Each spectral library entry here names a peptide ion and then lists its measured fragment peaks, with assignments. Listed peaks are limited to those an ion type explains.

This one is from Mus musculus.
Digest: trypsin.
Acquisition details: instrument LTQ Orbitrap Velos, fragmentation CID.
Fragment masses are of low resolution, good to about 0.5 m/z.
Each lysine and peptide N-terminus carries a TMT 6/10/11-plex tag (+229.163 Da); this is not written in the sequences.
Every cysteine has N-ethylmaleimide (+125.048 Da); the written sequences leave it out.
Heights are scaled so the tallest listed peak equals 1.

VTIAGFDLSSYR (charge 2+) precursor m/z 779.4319
301.2 0.08 a1
329.3 0.15 b1
430.4 0.16 b2
525.4 0.06 b3-H2O
543.4 0.12 b3
544.3 0.05 b3+i
614.4 0.16 b4
625.4 1.00 y5
626.4 0.13 y5+i
671.5 0.07 b5
740.3 0.08 y6
770.4 0.22 precursor-H2O^2
818.6 0.18 b6
887.6 0.07 y7
933.5 1.00 b7
934.4 0.18 b7+i
944.4 0.24 y8
945.4 0.07 y8+i
1015.5 0.42 y9
1016.5 0.06 y9+i
1046.5 0.15 b8
1128.5 0.11 y10
1133.6 0.07 b9
1229.5 0.56 y11
1230.6 0.08 y11+i
1365.8 0.05 b11-H2O
Confidence: very high

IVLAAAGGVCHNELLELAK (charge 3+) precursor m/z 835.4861
376.4 0.24 y1
447.2 0.27 y2
560.4 0.24 y3
561.5 0.11 y3+i
689.4 0.28 y4
690.4 0.10 y4+i
697.4 0.12 b5
762.7 0.45 y10^2
802.5 0.32 y5
852.2 0.54 b14^2
869.1 0.12 y13^2
915.3 0.74 y6
916.5 0.11 y6+i
973.2 1.00 b16^2
976.0 0.43 y16^2
981.6 0.14 b9
1029.8 0.45 b17^2
1044.7 0.20 y7
1065.3 0.29 b18^2
1209.7 0.10 b10
Confidence: very high